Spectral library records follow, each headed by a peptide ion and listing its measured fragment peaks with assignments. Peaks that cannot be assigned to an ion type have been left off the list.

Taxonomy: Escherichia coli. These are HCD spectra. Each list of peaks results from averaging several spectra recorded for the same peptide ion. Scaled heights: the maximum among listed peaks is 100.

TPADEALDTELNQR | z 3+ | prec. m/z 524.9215
171.113 18 a2
175.119 34 y1
199.108 9 b2
201.123 66 internal LD-CO
203.102 13 internal TE-CO
229.118 12 internal LD
231.097 12 internal TE
270.143 5 b3
284.124 24 internal PAD
303.177 13 y2
385.171 16 b4
400.195 11 y3-NH3
413.165 10 internal PADE
417.219 61 y3
484.202 12 internal PADEA
514.214 9 b5
530.304 100 y4
557.256 7 a6
567.246 22 b6-H2O
585.251 39 b6
659.341 35 y5
760.391 21 y6
813.364 14 b8
857.411 6 y7-H2O
875.416 12 y7
Est. probability: 0.99

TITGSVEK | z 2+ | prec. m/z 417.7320
72.081 6 imm. V
74.061 8 a1
84.045 2 imm. E-H2O
84.081 11 imm. K-NH3
86.097 14 imm. L/I
102.055 2 imm. E
129.102 11 y1-H2O
130.086 4 y1-NH3
131.081 2 internal TG-CO
147.113 7 y1
159.076 3 internal TG
159.113 2 internal SV-CO
187.109 2 internal SV
187.144 100 a2
197.128 1 b2-H2O
215.139 14 b2
228.098 3 internal TGS-H2O
229.118 2 internal VE
246.108 4 internal TGS
258.145 6 y2-H2O
276.155 8 y2
345.177 2 internal TGSV
375.224 3 y3
408.728 2 parent-H2O^2
462.255 2 y4
519.277 5 y5
602.314 2 y6-H2O
620.325 39 y6
Est. probability: 0.99